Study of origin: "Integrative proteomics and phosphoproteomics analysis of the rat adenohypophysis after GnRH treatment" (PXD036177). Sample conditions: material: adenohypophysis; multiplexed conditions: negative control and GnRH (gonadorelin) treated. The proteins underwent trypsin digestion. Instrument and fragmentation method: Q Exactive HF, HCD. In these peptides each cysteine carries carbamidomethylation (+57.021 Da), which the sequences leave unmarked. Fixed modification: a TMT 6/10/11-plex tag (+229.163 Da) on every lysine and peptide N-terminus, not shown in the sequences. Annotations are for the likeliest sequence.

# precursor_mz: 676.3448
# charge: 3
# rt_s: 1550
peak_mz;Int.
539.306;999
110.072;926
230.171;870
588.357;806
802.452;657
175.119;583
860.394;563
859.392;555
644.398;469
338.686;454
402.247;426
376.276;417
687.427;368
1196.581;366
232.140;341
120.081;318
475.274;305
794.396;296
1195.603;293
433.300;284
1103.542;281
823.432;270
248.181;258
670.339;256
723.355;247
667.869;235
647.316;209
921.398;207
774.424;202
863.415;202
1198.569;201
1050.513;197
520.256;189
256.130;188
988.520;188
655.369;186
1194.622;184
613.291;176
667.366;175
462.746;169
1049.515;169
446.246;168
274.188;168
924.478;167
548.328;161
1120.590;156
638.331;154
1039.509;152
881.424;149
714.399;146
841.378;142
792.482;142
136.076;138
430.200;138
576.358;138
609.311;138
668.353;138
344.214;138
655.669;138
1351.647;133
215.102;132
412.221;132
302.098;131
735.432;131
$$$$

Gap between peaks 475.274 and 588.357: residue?
The two peaks differ by 113.083; this matches leucine or isoleucine (L/I), residue mass 113.084.

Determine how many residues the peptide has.
16 residues long.

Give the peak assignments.
175.119 [y1 +R] | 274.188 [y2 +V] | 402.247 [y3 +Q] | 539.306 [y4 +H] | 338.686 [y5++ +H] | 823.432 [y6 +F] | 412.221 [y6++] | 924.478 [y7 +T] | 462.746 [y7++] | 1039.509 [y8 +D] | 520.256 [y8++] | 613.291 [y10++ +AD] | 475.274 [b3 +GTS] | 588.357 [b4 +L] | 687.427 [b5 +V] | 802.452 [b6 +D] | 988.520 [b8 +AD] | 1103.542 [b9 +D] | 670.339 [parent-H2O+++] | 215.102 [internal VD] | 302.098 [internal DAD] | 110.072 [imm. H] | 120.081 [imm. F] | 230.171 [intact tag]

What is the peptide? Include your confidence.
{"GTSLVDADDTFHHQVR": "confident, 99%"}

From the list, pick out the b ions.
b3, b4, b5, b6, b8 and b9.

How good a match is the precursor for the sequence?
The calculated value is m/z 676.3430, and the resulting error is +2.7 ppm.